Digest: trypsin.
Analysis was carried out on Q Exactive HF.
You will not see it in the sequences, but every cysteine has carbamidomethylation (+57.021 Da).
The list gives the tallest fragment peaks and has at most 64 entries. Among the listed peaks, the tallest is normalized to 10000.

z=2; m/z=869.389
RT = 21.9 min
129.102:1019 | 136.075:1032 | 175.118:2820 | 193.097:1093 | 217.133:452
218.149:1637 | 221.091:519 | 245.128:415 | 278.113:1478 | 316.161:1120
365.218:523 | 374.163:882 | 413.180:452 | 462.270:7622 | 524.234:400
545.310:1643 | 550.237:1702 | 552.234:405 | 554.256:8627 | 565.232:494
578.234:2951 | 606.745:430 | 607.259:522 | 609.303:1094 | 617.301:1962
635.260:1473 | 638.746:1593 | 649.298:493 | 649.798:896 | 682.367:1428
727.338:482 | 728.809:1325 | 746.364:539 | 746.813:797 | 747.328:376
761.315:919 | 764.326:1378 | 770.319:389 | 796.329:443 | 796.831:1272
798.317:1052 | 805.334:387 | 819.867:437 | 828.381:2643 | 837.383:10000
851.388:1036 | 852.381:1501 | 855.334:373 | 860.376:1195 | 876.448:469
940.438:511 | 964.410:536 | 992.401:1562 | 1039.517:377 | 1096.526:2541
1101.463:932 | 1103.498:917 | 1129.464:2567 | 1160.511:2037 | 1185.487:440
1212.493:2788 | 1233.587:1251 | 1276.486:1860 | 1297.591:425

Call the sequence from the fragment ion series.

The precursor has m/z 869.389 and charge 2+, which gives a neutral mass of 1736.763 Da.

The y series goes from the C-terminus, and its starting value is water plus a proton (19.018):
y2 218.149: +199.131 = a mass that would fit A + K
y3 365.218: +147.069 = F
y4 462.270: +97.052 = P
y5 609.303: +147.033 = M(+15.99)
y6 746.364: +137.061 = H
y8 940.438: +194.074 = a mass that would fit G + H
y9 1103.498: +163.060 = Y
y10 1160.511: +57.013 = G
Final y -> MH+: 577.26 = residues left unassigned

Take a proton (1.007) as the start and read the b series from the N-terminus:
b2 221.091: +220.084 = a mass that would fit G + Y
b3 278.113: +57.022 = G
b5 578.234: +300.121 = a mass that would fit H + Y, or N + W
b6 635.260: +57.026 = G
b7 798.317: +163.057 = Y
b8 855.334: +57.017 = G
b9 992.401: +137.067 = H
b10 1129.464: +137.063 = H
b11 1276.486: +147.022 = M(+15.99)

Partial sequence: [220.084 Da]G[300.121 Da]GYGHHM[Oxidation]PF[199.131 Da].

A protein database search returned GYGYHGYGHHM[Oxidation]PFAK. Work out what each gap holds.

- GY: calculated 220.085, observed 220.084
- YH: calculated 300.122, observed 300.121
- AK: calculated 199.132, observed 199.131
Its calculated mass is 1736.752 Da, and the precursor gives 1736.763.

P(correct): 90%
Labelled peaks: y1-H2O 129.102 | imm Y 136.075 | a2 193.097 | y2 218.149 | b2 221.091 | b3 278.113 | y3 365.218 | y4 462.270 | y5-CH4SO 545.310 | a5 550.237 | b10 2+ 565.232 | b5 578.234 | a6 607.259 | y5 609.303 | y11-CH4SO 2+ 617.301 | b6 635.260 | b11 2+ 638.746 | y11 2+ 649.298 | y6-CH4SO 682.367 | y6 746.364 | a7 770.319 | b14 2+ 796.329 | b7 798.317 | prec-CH4SO 2+ 837.383 | b8 855.334 | prec-H2O 2+ 860.376 | y8-CH4SO 876.448 | y8 940.438 | b9 992.401 | y10-CH4SO 1096.526 | a10 1101.463 | y9 1103.498 | b10 1129.464 | y10 1160.511 | b11-CH4SO 1212.493 | y11-CH4SO 1233.587 | b11 1276.486 | y11 1297.591